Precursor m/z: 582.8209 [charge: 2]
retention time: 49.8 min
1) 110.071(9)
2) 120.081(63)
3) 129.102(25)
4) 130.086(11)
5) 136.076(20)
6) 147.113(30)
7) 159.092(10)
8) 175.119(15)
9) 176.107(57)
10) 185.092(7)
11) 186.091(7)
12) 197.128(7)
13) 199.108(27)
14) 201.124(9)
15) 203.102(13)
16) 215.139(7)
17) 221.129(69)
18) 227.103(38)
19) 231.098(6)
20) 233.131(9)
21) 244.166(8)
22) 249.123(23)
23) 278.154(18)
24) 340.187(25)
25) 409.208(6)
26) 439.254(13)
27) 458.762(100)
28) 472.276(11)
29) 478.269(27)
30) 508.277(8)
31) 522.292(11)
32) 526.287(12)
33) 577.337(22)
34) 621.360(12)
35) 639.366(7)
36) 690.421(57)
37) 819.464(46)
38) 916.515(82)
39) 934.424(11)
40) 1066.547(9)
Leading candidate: FTPELVSIMK (99%)
Calculated mass: 1163.6260 Da | Intensity explained: 74% | Backbone bonds with an ion: 7 of 9 | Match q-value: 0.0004 | Order taken from the database: F1-T2, S7-I8
Fragment annotation: imm(F) 120.081; y1-H2O 129.102; y1-NH3 130.086; y1 147.113; internal TP 199.108; internal SI 201.124; a2 221.129; internal PE 227.103; b2 249.123; y2 278.154; internal PEL 340.187; internal PELV 439.254; y8++ 458.762; y4 478.269; internal PELVS 526.287; y5 577.337; y6 690.421; y7 819.464; y8 916.515

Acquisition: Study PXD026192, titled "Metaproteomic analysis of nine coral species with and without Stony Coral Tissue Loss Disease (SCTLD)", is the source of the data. Sample conditions: organism: Meandrina meandrites; material: coral nubbin (tissue with skeleton). Protein cleavage by trypsin. The peptides were measured on Orbitrap Fusion Lumos.